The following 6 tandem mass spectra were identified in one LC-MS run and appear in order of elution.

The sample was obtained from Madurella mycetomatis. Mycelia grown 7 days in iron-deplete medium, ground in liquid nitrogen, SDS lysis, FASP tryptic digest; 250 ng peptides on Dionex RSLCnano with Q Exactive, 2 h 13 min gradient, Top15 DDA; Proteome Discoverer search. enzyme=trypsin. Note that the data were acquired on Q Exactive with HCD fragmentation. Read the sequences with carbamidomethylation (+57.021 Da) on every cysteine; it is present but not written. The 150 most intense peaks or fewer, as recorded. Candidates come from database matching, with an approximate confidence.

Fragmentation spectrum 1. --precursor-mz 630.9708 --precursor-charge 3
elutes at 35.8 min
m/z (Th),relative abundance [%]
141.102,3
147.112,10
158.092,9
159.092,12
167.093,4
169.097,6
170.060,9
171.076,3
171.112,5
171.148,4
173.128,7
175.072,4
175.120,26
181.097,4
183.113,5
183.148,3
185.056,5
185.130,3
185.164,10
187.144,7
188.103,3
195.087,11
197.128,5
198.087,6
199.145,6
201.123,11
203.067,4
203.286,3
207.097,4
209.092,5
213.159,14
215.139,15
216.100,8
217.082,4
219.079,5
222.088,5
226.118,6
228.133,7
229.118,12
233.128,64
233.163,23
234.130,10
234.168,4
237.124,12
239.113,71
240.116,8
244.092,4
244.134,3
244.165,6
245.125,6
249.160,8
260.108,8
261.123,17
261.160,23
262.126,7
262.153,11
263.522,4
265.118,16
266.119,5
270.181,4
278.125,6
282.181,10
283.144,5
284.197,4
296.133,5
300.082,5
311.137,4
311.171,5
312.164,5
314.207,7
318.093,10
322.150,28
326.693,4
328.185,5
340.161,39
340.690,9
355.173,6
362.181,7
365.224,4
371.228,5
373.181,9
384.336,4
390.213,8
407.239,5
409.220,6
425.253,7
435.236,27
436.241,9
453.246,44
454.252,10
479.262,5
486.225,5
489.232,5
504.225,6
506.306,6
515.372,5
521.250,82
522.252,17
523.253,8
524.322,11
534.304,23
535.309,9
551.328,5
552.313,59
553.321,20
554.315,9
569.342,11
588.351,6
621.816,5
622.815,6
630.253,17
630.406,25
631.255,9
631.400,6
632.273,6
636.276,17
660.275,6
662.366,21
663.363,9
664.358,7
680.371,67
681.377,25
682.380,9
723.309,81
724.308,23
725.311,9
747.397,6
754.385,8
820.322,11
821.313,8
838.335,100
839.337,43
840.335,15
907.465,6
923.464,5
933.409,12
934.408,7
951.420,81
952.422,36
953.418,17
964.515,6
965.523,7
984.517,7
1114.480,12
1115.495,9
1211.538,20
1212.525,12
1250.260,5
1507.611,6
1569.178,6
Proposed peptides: {"THTLVQPYLDSDMQSR": "secure"}
Mods: none | Calculated monoisotopic mass: 1889.8942 Da | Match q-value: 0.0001 | Neutral mass: 1889.891 Da
Matched peaks:
* 158.092 = y1-NH3
* 175.072 = int(DS-CO)
* 175.120 = y1
* 185.056 = int(DS-H2O)
* 185.164 = int(LV-CO)
* 187.144 = int(TL-CO)
* 188.103 = int(QS-CO)
* 197.128 = int(TL-H2O)
* 198.087 = int(QS-H2O)
* 201.123 = int(LD-CO)
* 203.067 = int(DS)
* 213.159 = int(LV)
* 215.139 = int(TL)
* 216.100 = int(QS)
* 226.118 = int(QP)
* 228.133 = int(VQ)
* 229.118 = int(LD)
* 233.128 = int(PY-CO)
* 234.130 = int(PY-CO) isotope
* 239.113 = b2
* 240.116 = b2 isotope
* 245.125 = y2-NH3
* 260.108 = int(MQ)
* 261.123 = int(PY)
* 262.126 = int(PY) isotope
* 262.153 = y2
* 300.082 = int(DSD-H2O)
* 312.164 = a3
* 314.207 = int(TLV)
* 318.093 = int(DSD)
* 322.150 = b3-H2O
* 340.161 = b3
* 340.690 = b6++
* 373.181 = y3-NH3
* 390.213 = y3
* 425.253 = a4
* 435.236 = b4-H2O
* 436.241 = b4-H2O isotope
* 453.246 = b4
* 454.252 = b4 isotope
* 489.232 = int(PYLD)
* 504.225 = y4-NH3
* 521.250 = y4
* 522.252 = y4 isotope
* 523.253 = y4 2nd isotope
* 524.322 = a5
* 534.304 = b5-H2O
* 535.309 = b5-H2O isotope
* 552.313 = b5
* 553.321 = b5 isotope
* 636.276 = y5
* 662.366 = b6-H2O
* 663.363 = b6-H2O isotope
* 680.371 = b6
* 681.377 = b6 isotope
* 682.380 = b6 2nd isotope
* 723.309 = y6
* 724.308 = y6 isotope
* 725.311 = y6 2nd isotope
* 820.322 = y7-H2O
* 821.313 = y7-NH3
* 838.335 = y7
* 839.337 = y7 isotope
* 840.335 = y7 2nd isotope
* 923.464 = b8-NH3
* 933.409 = y8-H2O
* 934.408 = y8-H2O isotope
* 951.420 = y8
* 952.422 = y8 isotope
* 953.418 = y8 2nd isotope
* 1114.480 = y9
* 1211.538 = y10

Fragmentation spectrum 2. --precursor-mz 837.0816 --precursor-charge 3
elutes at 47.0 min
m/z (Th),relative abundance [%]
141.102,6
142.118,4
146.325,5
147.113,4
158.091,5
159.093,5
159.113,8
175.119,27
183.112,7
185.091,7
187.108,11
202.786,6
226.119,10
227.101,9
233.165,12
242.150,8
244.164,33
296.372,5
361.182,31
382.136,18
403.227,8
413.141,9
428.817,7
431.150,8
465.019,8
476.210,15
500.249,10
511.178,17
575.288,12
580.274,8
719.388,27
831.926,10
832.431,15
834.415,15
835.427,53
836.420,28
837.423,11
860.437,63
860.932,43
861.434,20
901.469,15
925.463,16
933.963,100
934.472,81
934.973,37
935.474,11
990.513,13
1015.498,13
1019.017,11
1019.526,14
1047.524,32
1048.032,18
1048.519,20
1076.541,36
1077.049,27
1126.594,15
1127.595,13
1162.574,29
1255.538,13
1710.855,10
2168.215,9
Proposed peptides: {"VSGDGGGLFGSASITRPDGATGLSSSR": "probable"}
Mods: none | Calculated monoisotopic mass: 2508.2205 Da | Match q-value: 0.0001 | Neutral mass: 2508.223 Da
Matched peaks:
* 158.091 = y1-NH3
* 159.113 = a2
* 175.119 = y1
* 187.108 = b2
* 226.119 = b3-H2O
* 831.926 = y17++
* 832.431 = y17++ isotope
* 835.427 = y9
* 860.437 = y18++
* 860.932 = y18++ isotope
* 861.434 = y18++ 2nd isotope
* 925.463 = y19-NH3++
* 933.963 = y19++
* 934.472 = y19++ isotope
* 934.973 = y19++ 2nd isotope
* 935.474 = y19++ 3rd isotope
* 990.513 = y20++
* 1019.017 = y21++
* 1019.526 = y21++ isotope

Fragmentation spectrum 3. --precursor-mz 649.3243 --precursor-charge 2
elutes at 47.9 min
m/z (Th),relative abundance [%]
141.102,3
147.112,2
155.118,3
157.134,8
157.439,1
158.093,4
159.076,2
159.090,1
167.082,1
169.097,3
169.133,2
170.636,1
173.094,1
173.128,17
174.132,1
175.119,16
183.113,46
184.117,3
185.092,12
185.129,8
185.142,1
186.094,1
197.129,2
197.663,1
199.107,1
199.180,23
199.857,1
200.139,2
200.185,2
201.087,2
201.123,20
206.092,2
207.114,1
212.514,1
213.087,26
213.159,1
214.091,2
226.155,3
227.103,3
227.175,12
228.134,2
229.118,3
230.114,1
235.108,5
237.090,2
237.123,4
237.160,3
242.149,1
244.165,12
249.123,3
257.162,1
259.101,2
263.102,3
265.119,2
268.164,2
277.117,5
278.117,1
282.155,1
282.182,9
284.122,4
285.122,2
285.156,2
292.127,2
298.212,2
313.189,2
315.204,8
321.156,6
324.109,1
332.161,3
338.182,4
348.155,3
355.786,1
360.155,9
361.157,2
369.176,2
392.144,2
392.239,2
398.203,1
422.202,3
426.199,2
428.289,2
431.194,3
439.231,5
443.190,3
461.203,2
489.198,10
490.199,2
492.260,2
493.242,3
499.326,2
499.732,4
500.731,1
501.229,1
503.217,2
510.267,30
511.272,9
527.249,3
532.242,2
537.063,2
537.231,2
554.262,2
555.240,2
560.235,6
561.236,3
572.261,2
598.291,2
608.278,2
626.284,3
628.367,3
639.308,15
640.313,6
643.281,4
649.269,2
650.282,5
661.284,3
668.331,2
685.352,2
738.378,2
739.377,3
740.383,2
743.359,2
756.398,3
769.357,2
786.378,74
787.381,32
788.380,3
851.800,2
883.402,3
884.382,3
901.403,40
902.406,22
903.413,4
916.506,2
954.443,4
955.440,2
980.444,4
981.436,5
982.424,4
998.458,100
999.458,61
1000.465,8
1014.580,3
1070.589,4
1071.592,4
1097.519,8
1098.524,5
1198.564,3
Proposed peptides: {"VTVPDFEATYR": "secure"}
Mods: none | Calculated monoisotopic mass: 1296.6350 Da | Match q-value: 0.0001 | Neutral mass: 1296.634 Da
Matched peaks:
* 158.093 = y1-NH3
* 169.133 = int(VP-CO)
* 173.128 = a2
* 174.132 = a2 isotope
* 175.119 = y1
* 183.113 = b2-H2O
* 184.117 = b2-H2O isotope
* 185.092 = int(PD-CO)
* 186.094 = int(PD-CO) isotope
* 197.129 = int(VP)
* 201.087 = int(EA)
* 201.123 = b2
* 213.087 = int(PD)
* 214.091 = int(PD) isotope
* 235.108 = int(DF-CO)
* 237.123 = int(TY-CO)
* 249.123 = int(FE-CO)
* 263.102 = int(DF)
* 265.119 = int(TY)
* 277.117 = int(FE)
* 282.182 = b3-H2O
* 321.156 = y2-NH3
* 338.182 = y2
* 348.155 = int(FEA)
* 360.155 = int(PDF)
* 361.157 = int(PDF) isotope
* 392.144 = int(DFE)
* 422.202 = y3-NH3
* 439.231 = y3
* 489.198 = int(PDFE)
* 490.199 = int(PDFE) isotope
* 492.260 = y4-H2O
* 493.242 = y4-NH3
* 499.732 = y8++
* 510.267 = y4
* 511.272 = y4 isotope
* 560.235 = int(PDFEA)
* 561.236 = int(PDFEA) isotope
* 639.308 = y5
* 640.313 = y5 isotope
* 661.284 = int(PDFEAT)
* 769.357 = y6-NH3
* 786.378 = y6
* 787.381 = y6 isotope
* 788.380 = y6 2nd isotope
* 883.402 = y7-H2O
* 884.382 = y7-NH3
* 901.403 = y7
* 902.406 = y7 isotope
* 903.413 = y7 2nd isotope
* 980.444 = y8-H2O
* 981.436 = y8-NH3
* 998.458 = y8
* 999.458 = y8 isotope
* 1000.465 = y8 2nd isotope
* 1097.519 = y9
* 1098.524 = y9 isotope
* 1198.564 = y10

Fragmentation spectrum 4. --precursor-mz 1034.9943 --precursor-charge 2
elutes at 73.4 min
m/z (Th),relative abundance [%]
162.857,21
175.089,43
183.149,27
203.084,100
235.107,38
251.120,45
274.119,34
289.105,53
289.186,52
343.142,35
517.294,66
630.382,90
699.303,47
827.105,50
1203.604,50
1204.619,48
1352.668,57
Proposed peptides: {"AMMFGSAGICGDQIIIDAAK": "probable"}
Mods: only the fixed ones | Calculated monoisotopic mass: 2067.9792 Da | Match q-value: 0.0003 | Neutral mass: 2067.974 Da
Matched peaks:
* 175.089 = a2
* 203.084 = b2
* 289.186 = y3
* 517.294 = y5
* 630.382 = y6
* 1203.604 = y11

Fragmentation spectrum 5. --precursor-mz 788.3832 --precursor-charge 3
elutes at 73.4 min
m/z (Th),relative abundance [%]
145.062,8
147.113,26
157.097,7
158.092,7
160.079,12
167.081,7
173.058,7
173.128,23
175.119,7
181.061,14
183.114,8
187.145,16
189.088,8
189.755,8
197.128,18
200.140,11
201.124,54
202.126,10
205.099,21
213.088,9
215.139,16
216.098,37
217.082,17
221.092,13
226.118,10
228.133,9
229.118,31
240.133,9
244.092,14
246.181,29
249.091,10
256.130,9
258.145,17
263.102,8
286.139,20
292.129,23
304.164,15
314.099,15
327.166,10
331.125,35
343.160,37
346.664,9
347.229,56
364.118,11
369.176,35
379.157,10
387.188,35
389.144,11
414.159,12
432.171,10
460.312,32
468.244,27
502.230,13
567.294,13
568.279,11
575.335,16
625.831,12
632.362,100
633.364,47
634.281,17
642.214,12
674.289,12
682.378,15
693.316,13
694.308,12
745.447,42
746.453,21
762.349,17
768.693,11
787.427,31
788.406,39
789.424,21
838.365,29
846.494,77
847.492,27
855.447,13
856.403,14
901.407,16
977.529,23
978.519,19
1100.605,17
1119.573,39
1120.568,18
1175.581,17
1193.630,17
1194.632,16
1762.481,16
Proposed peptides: {"YGSGSLSGFVSQDTMTIGDITVK": "secure"}
Mods: none | Calculated monoisotopic mass: 2362.1362 Da | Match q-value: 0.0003 | Neutral mass: 2362.128 Da
Matched peaks:
* 147.113 = y1
* 221.092 = b2
* 240.133 = int(GSL-H2O)
* 246.181 = y2
* 258.145 = int(GSL)
* 286.139 = int(IGD)
* 292.129 = int(SGF)
* 304.164 = int(GFV)
* 331.125 = int(SQD)
* 347.229 = y3
* 387.188 = int(TIGD)
* 432.171 = int(SQDT)
* 460.312 = y4
* 575.335 = y5
* 632.362 = y6
* 633.364 = y6 isotope
* 634.281 = b7-H2O
* 745.447 = y7
* 746.453 = y7 isotope
* 846.494 = y8
* 847.492 = y8 isotope
* 977.529 = y9

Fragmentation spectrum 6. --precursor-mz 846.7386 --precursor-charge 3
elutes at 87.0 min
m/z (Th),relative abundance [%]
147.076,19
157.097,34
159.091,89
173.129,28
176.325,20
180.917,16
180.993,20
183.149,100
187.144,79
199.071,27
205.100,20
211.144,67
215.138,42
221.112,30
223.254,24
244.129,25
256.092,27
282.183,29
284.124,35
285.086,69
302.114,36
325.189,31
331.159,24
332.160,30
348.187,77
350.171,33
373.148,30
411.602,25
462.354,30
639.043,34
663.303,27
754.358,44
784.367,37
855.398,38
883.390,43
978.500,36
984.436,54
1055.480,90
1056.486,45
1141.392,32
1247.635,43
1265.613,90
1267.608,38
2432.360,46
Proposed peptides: {"TLGDACLAAWDVPLATECFVNSK": "probable"}
Mods: only the fixed ones | Calculated monoisotopic mass: 2537.1930 Da | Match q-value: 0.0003 | Neutral mass: 2537.194 Da
Matched peaks:
* 159.091 = imm. W
* 183.149 = int(PL-CO)
* 187.144 = a2
* 211.144 = int(PL)
* 215.138 = b2
* 302.114 = int(WD)
* 331.159 = y3-NH3
* 348.187 = y3
* 373.148 = int(AWD)
* 754.358 = y6
* 784.367 = b8-H2O
* 855.398 = b9-H2O
* 883.390 = y7
* 984.436 = y8
* 1055.480 = y9
* 1056.486 = y9 isotope
* 1265.613 = y11